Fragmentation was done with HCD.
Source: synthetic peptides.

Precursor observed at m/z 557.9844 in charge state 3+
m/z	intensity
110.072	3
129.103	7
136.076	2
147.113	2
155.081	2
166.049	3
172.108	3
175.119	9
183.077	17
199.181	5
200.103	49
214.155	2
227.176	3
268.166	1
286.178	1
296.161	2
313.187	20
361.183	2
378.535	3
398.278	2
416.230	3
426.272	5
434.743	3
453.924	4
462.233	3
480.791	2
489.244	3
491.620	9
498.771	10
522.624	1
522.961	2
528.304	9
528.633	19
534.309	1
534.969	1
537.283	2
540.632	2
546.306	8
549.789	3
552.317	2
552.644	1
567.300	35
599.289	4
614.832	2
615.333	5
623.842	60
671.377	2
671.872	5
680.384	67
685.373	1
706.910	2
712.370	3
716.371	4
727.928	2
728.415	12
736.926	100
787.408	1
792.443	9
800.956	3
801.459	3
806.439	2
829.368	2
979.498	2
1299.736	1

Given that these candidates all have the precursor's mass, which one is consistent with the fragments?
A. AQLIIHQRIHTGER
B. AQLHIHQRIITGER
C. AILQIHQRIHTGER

A: AQLIIHQRIHTGER. The number of matched b and y ions is 16 for A, 8 for B and 12 for C.

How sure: very strong
Identified fragments: 110.07 = Imm-H, 172.11 = a2, 175.12 = y1, 183.08 = b2-NH3, 199.18 = LI-CO internal, 200.10 = b2, 227.18 = LI internal, 296.16 = b3-NH3, 313.19 = b3, 361.18 = y3, 398.28 = a4, 426.27 = b4, 434.74 = y7^2+, 453.92 = y11^3+, 462.23 = y4, 480.79 = b8^2+, 491.62 = y12^3+, 498.77 = y8^2+, 534.31 = y13^3+, 567.30 = y9^2+, 599.29 = y5, 614.83 = y10-H2O^2+, 615.33 = y10-NH3^2+, 623.84 = y10^2+, 671.38 = y11-H2O^2+, 671.87 = y11-NH3^2+, 680.38 = y11^2+, 712.37 = y6, 727.93 = y12-H2O^2+, 728.42 = y12-NH3^2+, 736.93 = y12^2+, 792.44 = y13-NH3^2+, 800.96 = y13^2+, 801.46 = y13^2+ M+1, 979.50 = y8-NH3